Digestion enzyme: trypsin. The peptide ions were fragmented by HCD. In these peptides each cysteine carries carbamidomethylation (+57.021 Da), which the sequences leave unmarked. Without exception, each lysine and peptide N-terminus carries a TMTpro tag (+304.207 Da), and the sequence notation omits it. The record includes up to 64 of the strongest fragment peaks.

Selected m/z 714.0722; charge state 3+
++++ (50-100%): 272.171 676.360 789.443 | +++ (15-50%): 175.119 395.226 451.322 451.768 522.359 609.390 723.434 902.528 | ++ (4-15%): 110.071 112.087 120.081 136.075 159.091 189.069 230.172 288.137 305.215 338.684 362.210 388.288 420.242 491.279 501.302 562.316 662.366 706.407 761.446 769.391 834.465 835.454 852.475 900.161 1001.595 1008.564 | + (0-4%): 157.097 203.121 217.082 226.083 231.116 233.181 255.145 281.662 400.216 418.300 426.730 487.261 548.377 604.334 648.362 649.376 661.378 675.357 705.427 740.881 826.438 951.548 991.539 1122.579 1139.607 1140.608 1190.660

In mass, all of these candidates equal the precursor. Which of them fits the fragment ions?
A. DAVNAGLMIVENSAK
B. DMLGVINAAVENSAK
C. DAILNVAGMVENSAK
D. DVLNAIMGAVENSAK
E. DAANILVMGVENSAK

E
A count of matched b and y ions gives 8 for A, 8 for B, 10 for C, 8 for D and 15 for E.

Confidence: very strong, 99%
Annotation:
451.322 → y1
522.359 → y2
609.390 → y3
723.434 → y4
852.475 → y5
951.548 → y6
1008.564 → y7
1139.607 → y8
420.242 → b1
491.279 → b2
562.316 → b3
676.360 → b4
789.443 → b5
902.528 → b6
1001.595 → b7
705.427 → y4-18
706.407 → y4-17
834.465 → y5-18
835.454 → y5-17
991.539 → y7-17
1122.579 → y8-17
648.362 → a4
761.446 → a5
157.097 → GV internal
189.069 → MG internal
203.121 → VM-28 internal
231.116 → VM internal
288.137 → VMG internal
305.215 → tag ion
1140.608 → y8 M+1